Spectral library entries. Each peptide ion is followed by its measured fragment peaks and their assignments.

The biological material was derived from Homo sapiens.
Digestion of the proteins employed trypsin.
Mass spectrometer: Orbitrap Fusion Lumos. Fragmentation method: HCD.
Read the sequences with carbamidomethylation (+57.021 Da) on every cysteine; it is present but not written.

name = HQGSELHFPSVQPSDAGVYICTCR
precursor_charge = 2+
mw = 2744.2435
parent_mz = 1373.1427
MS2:
1809.828, 100 y16; 1099.505, 71 y9; 474.233, 48;
789.367, 47 b7; 1398.619, 38 y12; 936.438, 37 b8;
652.309, 35 b6; 908.440, 31 a8; 761.372, 29 a7;
1956.894, 28 y17; 171.077, 28; 175.119, 20 y1;
266.125, 20 b2; 539.224, 20 b5; 624.311, 19 a6;
1792.825, 14 y16-NH3; 1185.567, 12; 268.131, 12;
872.384, 12 y6; 226.120, 11 int QP; 596.232, 11 y4;
771.362, 11 b7-H2O; 1509.655, 11 y13-NH3; 754.352, 11;
300.120, 11 int PSD; 635.289, 11 b6-NH3; 1347.655, 10 b12;
524.249, 10; 634.299, 10 b6-H2O; 607.288, 10;
1028.472, 10 y8; 671.319, 10; 1712.774, 10 y15;
521.217, 10 b5-H2O; 1526.686, 10 y13; 1381.605, 9 y12-NH3;
843.393, 9; 1625.759, 9 y14; 918.431, 9 b8-H2O;
799.381, 8
Chance of being right: 90%